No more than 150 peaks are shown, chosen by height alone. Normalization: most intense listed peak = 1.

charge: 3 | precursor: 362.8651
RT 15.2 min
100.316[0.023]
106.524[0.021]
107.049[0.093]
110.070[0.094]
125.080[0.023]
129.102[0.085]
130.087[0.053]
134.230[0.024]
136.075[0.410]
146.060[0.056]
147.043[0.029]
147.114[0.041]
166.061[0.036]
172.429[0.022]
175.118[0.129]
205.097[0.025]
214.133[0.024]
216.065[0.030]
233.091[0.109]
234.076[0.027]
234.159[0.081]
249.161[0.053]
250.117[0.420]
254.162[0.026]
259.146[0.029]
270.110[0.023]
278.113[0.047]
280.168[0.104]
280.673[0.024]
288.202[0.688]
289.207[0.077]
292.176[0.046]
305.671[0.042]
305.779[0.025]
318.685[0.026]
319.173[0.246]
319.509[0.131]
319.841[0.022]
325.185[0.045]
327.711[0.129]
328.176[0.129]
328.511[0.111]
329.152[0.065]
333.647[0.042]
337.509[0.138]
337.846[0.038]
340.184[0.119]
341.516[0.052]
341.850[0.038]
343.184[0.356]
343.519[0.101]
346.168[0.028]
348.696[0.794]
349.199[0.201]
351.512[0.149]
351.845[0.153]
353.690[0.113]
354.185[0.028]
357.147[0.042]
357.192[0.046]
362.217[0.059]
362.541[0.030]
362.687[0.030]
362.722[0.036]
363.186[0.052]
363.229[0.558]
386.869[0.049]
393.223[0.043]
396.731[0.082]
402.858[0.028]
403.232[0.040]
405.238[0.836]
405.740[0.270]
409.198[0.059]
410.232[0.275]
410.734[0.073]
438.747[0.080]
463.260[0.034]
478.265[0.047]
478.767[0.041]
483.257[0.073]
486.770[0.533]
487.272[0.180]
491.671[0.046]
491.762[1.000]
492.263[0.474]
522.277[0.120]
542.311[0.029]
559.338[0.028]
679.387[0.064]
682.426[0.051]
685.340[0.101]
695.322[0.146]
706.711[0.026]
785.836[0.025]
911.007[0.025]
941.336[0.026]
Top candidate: NYIHRDLR
Assignment confidence: 0.99
Elemental formula: C47H75N17O13
Precursor error: +0.4 ppm
Cleavages seen: 7 of 7
Neutral mass: 1085.573 Da
Order not shown by the fragments: none
Annotation: 110.070 = immonium H, 136.075 = immonium Y, 175.118 = y(1), 250.117 = a(2), 278.113 = b(2), 280.168 = y(4)++, 280.673 = y(4)++ iso1, 288.202 = y(2), 289.207 = y(2) iso1, 340.184 = y(5)-NH3++, 348.696 = y(5)++, 349.199 = y(5)++ iso1, 357.192 = parent-NH3+++, 396.731 = y(6)-NH3++, 403.232 = y(3), 405.238 = y(6)++, 405.740 = y(6)++ iso1, 486.770 = y(7)++, 487.272 = y(7)++ iso1, 522.277 = int. IHRD

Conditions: Sample: Homo sapiens. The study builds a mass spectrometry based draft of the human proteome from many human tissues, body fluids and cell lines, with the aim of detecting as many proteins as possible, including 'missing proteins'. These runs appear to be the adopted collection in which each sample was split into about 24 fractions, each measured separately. How were the ions fragmented? By HCD.